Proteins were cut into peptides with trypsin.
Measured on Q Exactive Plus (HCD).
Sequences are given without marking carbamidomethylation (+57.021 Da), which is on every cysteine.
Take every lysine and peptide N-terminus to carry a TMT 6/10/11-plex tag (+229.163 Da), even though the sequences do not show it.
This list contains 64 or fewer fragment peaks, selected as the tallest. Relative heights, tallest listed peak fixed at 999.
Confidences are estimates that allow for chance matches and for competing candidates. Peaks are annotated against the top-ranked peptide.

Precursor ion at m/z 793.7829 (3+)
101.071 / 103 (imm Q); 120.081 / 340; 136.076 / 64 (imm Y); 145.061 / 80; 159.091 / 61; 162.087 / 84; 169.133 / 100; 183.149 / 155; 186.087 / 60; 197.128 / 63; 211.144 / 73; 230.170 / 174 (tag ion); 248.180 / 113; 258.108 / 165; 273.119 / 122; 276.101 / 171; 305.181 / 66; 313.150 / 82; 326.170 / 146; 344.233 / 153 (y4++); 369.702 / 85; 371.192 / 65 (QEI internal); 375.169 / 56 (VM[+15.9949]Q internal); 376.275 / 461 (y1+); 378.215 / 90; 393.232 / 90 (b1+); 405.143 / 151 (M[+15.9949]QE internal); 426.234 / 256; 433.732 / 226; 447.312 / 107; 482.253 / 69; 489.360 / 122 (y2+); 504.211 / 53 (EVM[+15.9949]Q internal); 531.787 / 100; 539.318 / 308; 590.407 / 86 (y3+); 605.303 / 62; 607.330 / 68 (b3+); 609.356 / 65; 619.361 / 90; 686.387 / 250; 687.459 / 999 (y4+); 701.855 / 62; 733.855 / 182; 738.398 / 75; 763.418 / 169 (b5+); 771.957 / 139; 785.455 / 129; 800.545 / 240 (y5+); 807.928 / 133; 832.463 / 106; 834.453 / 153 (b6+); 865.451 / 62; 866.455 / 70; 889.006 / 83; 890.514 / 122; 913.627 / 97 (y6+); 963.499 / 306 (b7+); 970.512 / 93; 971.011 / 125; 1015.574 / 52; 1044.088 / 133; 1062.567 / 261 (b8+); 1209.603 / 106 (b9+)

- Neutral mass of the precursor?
  First m/z − 1.00728, then × 3: 2378.327 Da.

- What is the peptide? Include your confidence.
    YVDGVAEVM[+15.9949]QEILPTLK (99%)

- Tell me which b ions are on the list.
  b1, b3, b5, b6, b7, b8 and b9.

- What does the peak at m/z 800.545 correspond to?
  Ion: y5+. m/z: 800.545. Corresponds to the last 5 residues (LPTLK), charge 1+.

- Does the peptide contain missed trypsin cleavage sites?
  Missed cleavages: none.